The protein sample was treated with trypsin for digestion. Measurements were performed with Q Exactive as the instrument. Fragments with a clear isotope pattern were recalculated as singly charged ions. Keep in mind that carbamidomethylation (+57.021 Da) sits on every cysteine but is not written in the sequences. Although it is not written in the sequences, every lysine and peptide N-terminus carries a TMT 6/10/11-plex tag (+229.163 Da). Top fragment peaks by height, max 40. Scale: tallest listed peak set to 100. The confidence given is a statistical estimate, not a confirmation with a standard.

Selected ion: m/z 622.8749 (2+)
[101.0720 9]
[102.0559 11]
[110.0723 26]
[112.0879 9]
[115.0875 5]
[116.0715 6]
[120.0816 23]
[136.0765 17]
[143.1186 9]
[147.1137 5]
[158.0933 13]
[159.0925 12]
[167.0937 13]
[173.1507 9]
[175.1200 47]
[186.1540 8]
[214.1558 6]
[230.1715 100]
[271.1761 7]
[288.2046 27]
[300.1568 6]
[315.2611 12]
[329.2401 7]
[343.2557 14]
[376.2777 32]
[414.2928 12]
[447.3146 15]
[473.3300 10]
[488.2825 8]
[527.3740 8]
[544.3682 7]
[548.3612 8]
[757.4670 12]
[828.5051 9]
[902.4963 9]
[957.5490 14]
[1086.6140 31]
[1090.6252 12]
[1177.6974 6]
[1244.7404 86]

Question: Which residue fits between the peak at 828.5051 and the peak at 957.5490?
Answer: gap=129.0439; residue=glutamate (E); residue mass=129.0426

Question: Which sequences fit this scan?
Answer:
1. LALTEAELR (99%)

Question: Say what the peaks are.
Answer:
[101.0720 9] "unassigned"
[102.0559 11] "imm. E"
[110.0723 26] "unassigned"
[112.0879 9] "imm. R-NH3"
[115.0875 5] "unassigned"
[116.0715 6] "unassigned"
[120.0816 23] "unassigned"
[136.0765 17] "unassigned"
[143.1186 9] "unassigned"
[147.1137 5] "unassigned"
[158.0933 13] "y1-NH3"
[159.0925 12] "unassigned"
[167.0937 13] "unassigned"
[173.1507 9] "unassigned"
[175.1200 47] "y1"
[186.1540 8] "unassigned"
[214.1558 6] "unassigned"
[230.1715 100] "cleaved tag"
[271.1761 7] "y2-NH3"
[288.2046 27] "y2"
[300.1568 6] "unassigned"
[315.2611 12] "a1"
[329.2401 7] "unassigned"
[343.2557 14] "b1"
[376.2777 32] "unassigned"
[414.2928 12] "b2"
[447.3146 15] "unassigned"
[473.3300 10] "unassigned"
[488.2825 8] "y4"
[527.3740 8] "b3"
[544.3682 7] "unassigned"
[548.3612 8] "unassigned"
[757.4670 12] "b5"
[828.5051 9] "b6"
[902.4963 9] "y8"
[957.5490 14] "b7"
[1086.6140 31] "unassigned"
[1090.6252 12] "unassigned"
[1177.6974 6] "unassigned"
[1244.7404 86] "precursor"

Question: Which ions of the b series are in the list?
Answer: b1, b2, b3, b5, b6 and b7.